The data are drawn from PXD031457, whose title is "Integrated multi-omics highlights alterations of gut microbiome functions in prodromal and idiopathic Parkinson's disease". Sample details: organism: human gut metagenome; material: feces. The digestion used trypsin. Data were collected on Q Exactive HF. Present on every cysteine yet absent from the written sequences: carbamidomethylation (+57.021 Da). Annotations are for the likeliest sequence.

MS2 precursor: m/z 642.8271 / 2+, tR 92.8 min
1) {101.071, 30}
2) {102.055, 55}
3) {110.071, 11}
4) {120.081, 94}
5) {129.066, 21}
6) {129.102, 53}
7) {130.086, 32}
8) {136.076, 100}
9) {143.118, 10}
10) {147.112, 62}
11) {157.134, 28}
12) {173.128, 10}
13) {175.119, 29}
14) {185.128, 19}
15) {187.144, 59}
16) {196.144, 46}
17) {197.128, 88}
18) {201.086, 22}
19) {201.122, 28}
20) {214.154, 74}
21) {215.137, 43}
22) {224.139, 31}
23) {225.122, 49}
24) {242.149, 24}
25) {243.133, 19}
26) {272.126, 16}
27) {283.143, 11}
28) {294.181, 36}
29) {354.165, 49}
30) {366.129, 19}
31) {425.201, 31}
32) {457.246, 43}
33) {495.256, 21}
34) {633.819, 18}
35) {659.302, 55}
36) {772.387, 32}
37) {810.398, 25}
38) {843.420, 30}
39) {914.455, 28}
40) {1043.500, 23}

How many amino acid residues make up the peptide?
Its length is 11 residues.

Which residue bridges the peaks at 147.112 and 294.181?
Subtraction gives 147.069, which matches the residue mass of phenylalanine (F) (147.068).

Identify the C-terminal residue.
That is lysine (K).

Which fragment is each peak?
101.071 is a1; 102.055 is Imm-E; 120.081 is Imm-F; 129.102 is y1-H2O; 130.086 is y1-NH3; 136.076 is Imm-Y; 147.112 is y1; 157.134 is internal-AI-CO; 173.128 is internal-IS-CO; 185.128 is internal-AI; 201.086 is internal-EA; 201.122 is internal-IS; 214.154 is a2; 215.137 is internal-LE-CO; 224.139 is b2-H2O; 225.122 is b2-NH3; 242.149 is b2; 243.133 is internal-LE; 272.126 is internal-EAA; 294.181 is y2; 354.165 is b3-NH3; 366.129 is internal-SDY; 425.201 is b4-NH3; 457.246 is y3; 495.256 is b5-H2O; 633.819 is precursor-H2O(2+); 659.302 is y5; 772.387 is y6; 810.398 is b8-H2O; 843.420 is y7; 914.455 is y8; 1043.500 is y9

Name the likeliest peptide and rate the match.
{"QLEAAISDYFK": 0.99}

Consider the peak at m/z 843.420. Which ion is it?
The peak at m/z 843.420 comes from y7, that is, the last 7 residues (AISDYFK), charge 1+.